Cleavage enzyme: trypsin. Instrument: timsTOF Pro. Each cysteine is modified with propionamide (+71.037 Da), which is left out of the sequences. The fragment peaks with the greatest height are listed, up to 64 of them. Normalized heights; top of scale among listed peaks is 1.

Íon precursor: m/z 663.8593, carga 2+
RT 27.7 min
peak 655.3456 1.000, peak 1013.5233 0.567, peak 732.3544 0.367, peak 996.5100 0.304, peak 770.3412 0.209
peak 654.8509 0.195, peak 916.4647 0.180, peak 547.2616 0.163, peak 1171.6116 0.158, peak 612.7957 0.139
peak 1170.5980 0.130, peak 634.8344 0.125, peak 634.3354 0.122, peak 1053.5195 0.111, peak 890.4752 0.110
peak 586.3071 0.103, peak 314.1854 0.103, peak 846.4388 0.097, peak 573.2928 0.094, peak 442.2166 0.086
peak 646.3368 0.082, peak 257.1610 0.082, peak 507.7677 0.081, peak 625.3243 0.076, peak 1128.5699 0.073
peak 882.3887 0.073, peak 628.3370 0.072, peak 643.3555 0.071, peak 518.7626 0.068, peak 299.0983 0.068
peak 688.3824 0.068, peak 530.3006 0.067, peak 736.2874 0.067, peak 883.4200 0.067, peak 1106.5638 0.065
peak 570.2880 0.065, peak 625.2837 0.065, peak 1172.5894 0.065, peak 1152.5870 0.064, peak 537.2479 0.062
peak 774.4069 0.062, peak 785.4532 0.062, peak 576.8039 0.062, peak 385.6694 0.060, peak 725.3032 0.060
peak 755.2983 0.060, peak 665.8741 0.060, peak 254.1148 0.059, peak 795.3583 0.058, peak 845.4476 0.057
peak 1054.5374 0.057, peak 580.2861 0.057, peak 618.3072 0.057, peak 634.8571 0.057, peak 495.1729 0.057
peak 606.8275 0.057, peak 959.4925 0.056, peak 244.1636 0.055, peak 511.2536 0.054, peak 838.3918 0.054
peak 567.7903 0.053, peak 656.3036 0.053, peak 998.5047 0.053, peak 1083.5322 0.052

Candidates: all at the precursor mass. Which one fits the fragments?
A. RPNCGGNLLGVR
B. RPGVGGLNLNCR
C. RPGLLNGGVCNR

A; RPNCGGNLLGVR. How many b and y ions match? 12 for A, 3 for B and 3 for C.

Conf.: 0.99
Peaks accounted for: 257.1610 is y2-NH3+ | 314.1854 is y3-NH3+ | 385.6694 is b7++ | 442.2166 is b8++ | 518.7626 is b10-NH3++ | 567.7903 is b11-H2O++ | 576.8039 is b11++ | 654.8509 is prec-H2O++ | 655.3456 is prec-NH3++ | 656.3036 is b6+ | 770.3412 is b7+ | 785.4532 is y8+ | 883.4200 is b8+ | 959.4925 is y9+ | 996.5100 is b9+ | 1053.5195 is b10+ | 1152.5870 is b11+ | 1170.5980 is y11+ | 1171.6116 is y11+ 13C